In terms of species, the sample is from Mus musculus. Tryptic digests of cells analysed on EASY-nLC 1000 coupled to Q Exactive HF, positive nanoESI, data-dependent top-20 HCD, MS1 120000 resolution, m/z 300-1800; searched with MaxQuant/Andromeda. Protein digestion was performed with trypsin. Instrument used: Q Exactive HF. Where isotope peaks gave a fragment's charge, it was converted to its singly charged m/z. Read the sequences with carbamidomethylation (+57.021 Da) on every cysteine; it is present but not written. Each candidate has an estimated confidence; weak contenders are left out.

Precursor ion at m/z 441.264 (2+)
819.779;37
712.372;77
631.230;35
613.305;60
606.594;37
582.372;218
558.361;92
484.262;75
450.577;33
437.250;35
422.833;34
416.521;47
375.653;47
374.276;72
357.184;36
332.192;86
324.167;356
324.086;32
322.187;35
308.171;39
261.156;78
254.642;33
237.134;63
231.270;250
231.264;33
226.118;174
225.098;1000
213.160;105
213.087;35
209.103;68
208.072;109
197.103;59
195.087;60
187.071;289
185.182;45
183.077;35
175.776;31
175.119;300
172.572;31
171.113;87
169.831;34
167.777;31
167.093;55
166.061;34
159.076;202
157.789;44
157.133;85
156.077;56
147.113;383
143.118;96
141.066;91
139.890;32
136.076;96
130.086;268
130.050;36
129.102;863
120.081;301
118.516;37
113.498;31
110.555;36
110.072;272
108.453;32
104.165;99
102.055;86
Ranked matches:
1. SHVIIANK (fairly high, 95%)
Mods: none; Backbone bonds with an ion: 6 of 7; Organism: Mus musculus; Order not fixed by the main ion series: S1-H2
Matched peaks:
immonium H: 110.072
y1-18: 129.102
y1-17: 130.086
y1: 147.113
a2: 197.103
b2: 225.098
y2: 261.156
b3: 324.167
y3: 332.192
b4: 437.250
y5: 558.361